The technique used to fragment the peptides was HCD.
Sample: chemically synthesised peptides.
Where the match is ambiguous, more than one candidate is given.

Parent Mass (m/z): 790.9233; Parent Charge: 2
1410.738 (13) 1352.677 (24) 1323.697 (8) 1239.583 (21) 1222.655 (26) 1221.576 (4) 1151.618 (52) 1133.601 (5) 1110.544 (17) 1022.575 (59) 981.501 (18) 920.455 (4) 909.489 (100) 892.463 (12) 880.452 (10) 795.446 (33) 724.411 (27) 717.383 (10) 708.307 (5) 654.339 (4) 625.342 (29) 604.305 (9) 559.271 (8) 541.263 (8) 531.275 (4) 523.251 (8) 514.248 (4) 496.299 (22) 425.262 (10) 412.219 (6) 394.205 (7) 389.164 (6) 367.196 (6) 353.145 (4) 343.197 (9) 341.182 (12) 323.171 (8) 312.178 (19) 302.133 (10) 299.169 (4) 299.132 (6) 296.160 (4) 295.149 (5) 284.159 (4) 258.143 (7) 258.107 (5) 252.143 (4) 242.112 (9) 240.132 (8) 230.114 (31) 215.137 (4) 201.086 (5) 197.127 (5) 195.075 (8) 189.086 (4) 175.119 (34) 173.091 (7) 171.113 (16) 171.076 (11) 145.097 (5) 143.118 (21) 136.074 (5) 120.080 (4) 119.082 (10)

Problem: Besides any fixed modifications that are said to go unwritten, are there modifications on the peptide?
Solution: No, none.

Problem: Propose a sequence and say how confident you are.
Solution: GLSTAEINAVEAIHR (prob. 99%)

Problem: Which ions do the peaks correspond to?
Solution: 175.119 = y1 +R | 312.178 = y2 +H | 425.262 = y3 +I | 496.299 = y4 +A | 625.342 = y5 +E | 724.411 = y6 +V | 795.446 = y7 +A | 909.489 = y8 +N | 1022.575 = y9 +I | 1151.618 = y10 +E | 1222.655 = y11 +A | 1323.697 = y12 +T | 1410.738 = y13 +S | 171.113 = b2 +GL | 258.143 = b3 +S | 559.271 = b6 +TAE | 295.149 = y2-NH3 | 892.463 = y8-NH3 | 1133.601 = y10-H2O | 240.132 = b3-H2O | 341.182 = b4-H2O | 412.219 = b5-H2O | 541.263 = b6-H2O | 654.339 = b7-H2O | 143.118 = a2 | 531.275 = a6 | 145.097 = internal-TA-CO | 171.076 = internal-ST-H2O | 173.091 = internal-TA | 189.086 = internal-ST | 201.086 = internal-AE | 299.169 = internal-INA | 302.133 = internal-TAE | 389.164 = internal-STAE

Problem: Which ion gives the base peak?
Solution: The ion observed at m/z 909.489 is y8. It represents the last 8 residues (NAVEAIHR), charge 1+.

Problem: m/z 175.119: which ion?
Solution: The peak at m/z 175.119 belongs to y1, i.e. the last residue (R), charge 1+.